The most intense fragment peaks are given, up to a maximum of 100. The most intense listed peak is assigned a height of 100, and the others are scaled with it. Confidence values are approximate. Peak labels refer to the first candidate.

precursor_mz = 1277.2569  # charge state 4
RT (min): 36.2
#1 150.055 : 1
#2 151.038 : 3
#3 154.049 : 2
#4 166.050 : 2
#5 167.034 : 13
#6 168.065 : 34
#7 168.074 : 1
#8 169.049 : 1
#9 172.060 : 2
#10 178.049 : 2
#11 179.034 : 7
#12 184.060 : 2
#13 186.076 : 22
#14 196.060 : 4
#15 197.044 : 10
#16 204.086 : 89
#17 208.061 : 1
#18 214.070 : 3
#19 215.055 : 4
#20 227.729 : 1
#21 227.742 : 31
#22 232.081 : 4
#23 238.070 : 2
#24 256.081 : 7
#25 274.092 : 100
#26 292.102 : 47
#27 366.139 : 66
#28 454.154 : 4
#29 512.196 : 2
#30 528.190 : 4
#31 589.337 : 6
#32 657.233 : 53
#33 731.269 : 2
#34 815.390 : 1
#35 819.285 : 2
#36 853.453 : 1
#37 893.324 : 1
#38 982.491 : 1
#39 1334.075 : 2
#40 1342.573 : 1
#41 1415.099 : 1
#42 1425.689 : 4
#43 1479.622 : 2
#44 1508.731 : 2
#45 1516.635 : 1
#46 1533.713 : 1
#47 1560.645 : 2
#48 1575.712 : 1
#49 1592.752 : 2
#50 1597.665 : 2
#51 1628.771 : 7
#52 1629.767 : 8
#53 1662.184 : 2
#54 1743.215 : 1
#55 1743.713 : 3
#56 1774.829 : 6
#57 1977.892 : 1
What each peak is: 168.07 (oxonium HexNAc-2H2O), 186.08 (oxonium HexNAc-H2O), 204.09 (oxonium HexNAc), 274.09 (oxonium NeuAc-H2O), 292.10 (oxonium NeuAc), 366.14 (oxonium HexHexNAc), 512.20 (oxonium HexHexNAcFuc), 528.19 (oxonium Hex2HexNAc), 589.34 (y5), 657.23 (oxonium HexHexNAcNeuAc), 853.45 (y7), 982.49 (y8), 1425.69 (Y0), 1628.77 (Y1), 1629.77 (Y1 isotope), 1774.83 (Y1+Fuc), 1977.89 (Y2+Fuc)
Proposed peptide: NESLETYPLTMK with an N-glycan of about 3680 Da, composition not settled (high, 90%)
Precursor neutral mass: 5104.998 Da

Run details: For digestion, trypsin was used. Fragmentation used: HCD.